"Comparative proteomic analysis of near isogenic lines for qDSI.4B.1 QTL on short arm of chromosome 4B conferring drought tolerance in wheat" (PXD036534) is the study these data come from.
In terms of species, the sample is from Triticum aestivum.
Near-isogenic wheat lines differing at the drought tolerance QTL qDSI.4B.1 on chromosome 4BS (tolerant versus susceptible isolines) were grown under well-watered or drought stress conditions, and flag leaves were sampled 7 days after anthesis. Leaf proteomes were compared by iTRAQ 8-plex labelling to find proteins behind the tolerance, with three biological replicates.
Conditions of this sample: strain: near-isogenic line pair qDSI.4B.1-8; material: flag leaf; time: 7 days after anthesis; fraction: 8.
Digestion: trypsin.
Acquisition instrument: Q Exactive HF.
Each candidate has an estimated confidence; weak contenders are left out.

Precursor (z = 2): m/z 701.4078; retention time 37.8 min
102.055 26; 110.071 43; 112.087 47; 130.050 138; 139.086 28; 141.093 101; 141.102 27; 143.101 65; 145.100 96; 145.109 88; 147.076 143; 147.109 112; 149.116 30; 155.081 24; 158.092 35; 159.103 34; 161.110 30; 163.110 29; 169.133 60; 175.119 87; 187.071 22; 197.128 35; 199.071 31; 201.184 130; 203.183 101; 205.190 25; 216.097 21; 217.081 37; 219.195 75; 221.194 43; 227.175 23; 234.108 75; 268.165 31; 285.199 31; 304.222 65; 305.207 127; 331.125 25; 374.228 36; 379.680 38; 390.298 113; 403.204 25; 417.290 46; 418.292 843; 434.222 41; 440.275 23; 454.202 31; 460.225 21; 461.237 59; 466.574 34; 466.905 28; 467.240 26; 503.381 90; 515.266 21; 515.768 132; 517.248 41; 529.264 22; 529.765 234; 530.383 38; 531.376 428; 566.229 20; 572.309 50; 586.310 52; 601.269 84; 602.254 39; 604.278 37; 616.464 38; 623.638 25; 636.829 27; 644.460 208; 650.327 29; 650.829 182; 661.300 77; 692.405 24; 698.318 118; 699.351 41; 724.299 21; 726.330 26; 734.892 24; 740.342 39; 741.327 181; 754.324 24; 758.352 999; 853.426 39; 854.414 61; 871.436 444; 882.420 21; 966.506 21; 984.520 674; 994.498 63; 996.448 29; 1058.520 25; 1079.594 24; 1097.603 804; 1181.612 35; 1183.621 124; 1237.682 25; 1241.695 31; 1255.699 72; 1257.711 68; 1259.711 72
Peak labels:
- y(1) +R, 175.119
- y(5), 403.204
- y(6) +G, 460.225
- y(7) +G, 517.248
- y(8) +S, 604.278
- y(9) +G, 661.300
- y(10) +P, 758.352
- y(10)(2+), 379.680
- y(11) +L, 871.436
- y(12) +I, 984.520
- b(1) +[iTRAQ8plex]-L, 418.292
- b(2) +I, 531.376
- b(3) +L, 644.460
- y(1)-NH3, 158.092
- y(10)-H2O, 740.342
- y(10)-NH3, 741.327
- y(11)-H2O, 853.426
- y(11)-NH3, 854.414
- y(12)-H2O, 966.506
- a(1), 390.298
- a(2), 503.381
- a(3), 616.464
- prec-H2O(2+), 692.405
- int PG, 155.081
- int IL, 227.175
- int LPG, 268.165
- immonium R-NH3, 112.087
Possible identities:
1. [iTRAQ8plex]-LILPGSGGGGGGR (confident, 99%)
Share of listed intensity explained: 49%; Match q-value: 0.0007; Observed mass: 1400.801 Da